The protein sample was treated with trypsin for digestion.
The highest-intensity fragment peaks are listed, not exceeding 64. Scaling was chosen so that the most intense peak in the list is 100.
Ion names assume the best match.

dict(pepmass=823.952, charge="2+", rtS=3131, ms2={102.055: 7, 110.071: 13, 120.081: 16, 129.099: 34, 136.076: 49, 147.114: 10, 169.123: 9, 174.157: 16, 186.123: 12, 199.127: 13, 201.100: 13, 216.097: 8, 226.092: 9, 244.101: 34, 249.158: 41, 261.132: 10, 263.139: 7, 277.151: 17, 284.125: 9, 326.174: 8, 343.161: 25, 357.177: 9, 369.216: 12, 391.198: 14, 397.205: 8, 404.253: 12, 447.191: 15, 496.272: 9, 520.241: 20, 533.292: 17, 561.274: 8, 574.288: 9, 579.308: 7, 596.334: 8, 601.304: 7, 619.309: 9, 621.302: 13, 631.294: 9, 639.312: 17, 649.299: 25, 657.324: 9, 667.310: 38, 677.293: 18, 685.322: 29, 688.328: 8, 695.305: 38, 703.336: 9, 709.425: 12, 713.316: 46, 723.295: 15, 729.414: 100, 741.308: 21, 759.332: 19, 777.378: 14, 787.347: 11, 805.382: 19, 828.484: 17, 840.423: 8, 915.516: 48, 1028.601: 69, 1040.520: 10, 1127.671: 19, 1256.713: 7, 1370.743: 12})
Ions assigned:
imm. E: 102.055
imm. Y: 136.076
y1: 147.114
y2-H2O: 186.123
a2: 249.158
int(PVE): 326.174
int(NEV): 343.161
int(INE): 357.177
b3: 391.198
y4: 404.253
b4: 520.241
y5: 533.292
b5-H2O: 601.304
b5: 619.309
y7: 729.414
y8: 828.484
y9: 915.516
y10: 1028.601
y11: 1127.671
y12: 1256.713
y13: 1370.743
Peptide: YINEVLSVPVESLGK
Chance of being right: 99%
Modifications: none
Formula: C75H123N17O24
Precursor neutral mass: 1645.889 Da
Stretches of unproven order: Y1-I2, P9-V10, S12-G14